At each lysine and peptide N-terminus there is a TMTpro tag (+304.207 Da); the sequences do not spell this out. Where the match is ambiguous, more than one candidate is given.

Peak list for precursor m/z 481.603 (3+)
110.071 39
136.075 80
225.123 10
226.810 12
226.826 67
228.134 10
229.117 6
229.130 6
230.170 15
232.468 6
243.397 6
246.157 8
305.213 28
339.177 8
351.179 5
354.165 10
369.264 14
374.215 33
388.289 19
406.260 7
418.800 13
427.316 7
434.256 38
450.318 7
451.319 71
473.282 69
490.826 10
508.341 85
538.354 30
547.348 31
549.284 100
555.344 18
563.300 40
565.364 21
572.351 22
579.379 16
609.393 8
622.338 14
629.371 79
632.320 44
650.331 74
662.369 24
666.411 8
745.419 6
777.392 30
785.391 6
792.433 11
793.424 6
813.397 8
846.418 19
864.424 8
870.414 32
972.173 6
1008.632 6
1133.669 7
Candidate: EDIDSAGK
Match probability: 0.99
Other contenders: -
Calculated mass: 1441.7910 Da | Matched intensity: 32% | Cleavages seen: 7 of 7 | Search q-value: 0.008 | Organism: Bdellovibrio bacteriovorus | Measured neutral mass: 1441.787 Da | Order not shown by the fragments: none
Interpreted peaks: 451.319 (y1) | 508.341 (y2) | 579.379 (y3) | 666.411 (y4) | 434.256 (b1) | 549.284 (b2) | 662.369 (b3) | 777.392 (b4) | 864.424 (b5) | 246.157 (y2-NH3 2+) | 846.418 (b5-H2O) | 406.260 (a1) | 305.213 (tag ion)
Apparently also in the isolation window: EESYGVVQAR (3+, m/z 481.26): 374.215 (y3) | 473.282 (y4) | 563.300 (b2) | 572.351 (y5) | 629.371 (y6) | 650.331 (b3) | 792.433 (y7) | 813.397 (b4) | 870.414 (b5)

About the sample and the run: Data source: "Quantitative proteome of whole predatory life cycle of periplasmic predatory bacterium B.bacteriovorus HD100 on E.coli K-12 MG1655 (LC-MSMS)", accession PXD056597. The biological material was derived from Bdellovibrio bacteriovorus HD100. The proteins underwent trypsin digestion. The data come from Orbitrap Fusion Lumos.